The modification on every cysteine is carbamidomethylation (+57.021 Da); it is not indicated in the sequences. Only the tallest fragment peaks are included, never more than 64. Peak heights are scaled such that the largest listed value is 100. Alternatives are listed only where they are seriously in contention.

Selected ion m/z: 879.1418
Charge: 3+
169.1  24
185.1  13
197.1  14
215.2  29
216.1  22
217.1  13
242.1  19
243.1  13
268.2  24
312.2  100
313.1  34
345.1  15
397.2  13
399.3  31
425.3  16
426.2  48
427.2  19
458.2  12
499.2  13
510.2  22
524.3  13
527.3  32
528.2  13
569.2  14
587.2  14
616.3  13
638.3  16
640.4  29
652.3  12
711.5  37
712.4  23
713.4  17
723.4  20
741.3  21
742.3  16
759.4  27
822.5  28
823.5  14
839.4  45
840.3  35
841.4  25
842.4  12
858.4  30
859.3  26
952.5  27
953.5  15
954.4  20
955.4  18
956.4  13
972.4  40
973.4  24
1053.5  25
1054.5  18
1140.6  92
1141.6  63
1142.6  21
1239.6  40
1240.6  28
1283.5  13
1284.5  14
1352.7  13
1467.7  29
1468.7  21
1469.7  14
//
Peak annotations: 268.2: y2, 399.3: y3, 527.3: y4, 640.4: y5, 711.5: y6, 839.4: y7, 952.5: y8, 1053.5: y9, 1140.6: y10, 1239.6: y11, 1352.7: y12, 1467.7: y13, 458.2: b4, 587.2: b5, 759.4: b7, 858.4: b8, 972.4: b9, 1283.5: b12, 510.2: y4-NH3, 569.2: b5-H2O, 741.3: b7-H2O, 215.2: a2, 528.2: y4 isotope, 953.5: y8 isotope, 973.4: b9 isotope, 1054.5: y9 isotope, 1141.6: y10 isotope, 1240.6: y11 isotope, 1468.7: y13 isotope
Candidates, best first: {"EISQETAVNPVDIVSTLQALQMLK(+8)": 0.99}
Modified residues: a heavy SILAC label on K24; Formula: C108[13C]6H195N27[15N]2O39S; Monoisotopic mass: 2634.4030 Da; Share of listed intensity explained: 52%; Bonds covered: 17 of 23; Protein: Histone acetyltransferase KAT7 (KAT7, O95251); Position in protein: 543-566; Organism: Homo sapiens; Order not shown by the fragments: E1-Q4, T6-A7, P10-V11, L23-K24

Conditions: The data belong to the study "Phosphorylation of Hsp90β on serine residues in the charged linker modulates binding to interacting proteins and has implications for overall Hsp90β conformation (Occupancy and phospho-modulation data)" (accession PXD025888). The origin of the sample is Homo sapiens. Mass spectrometer: Orbitrap Fusion. The fragment scans are low resolution (about ±0.5 m/z).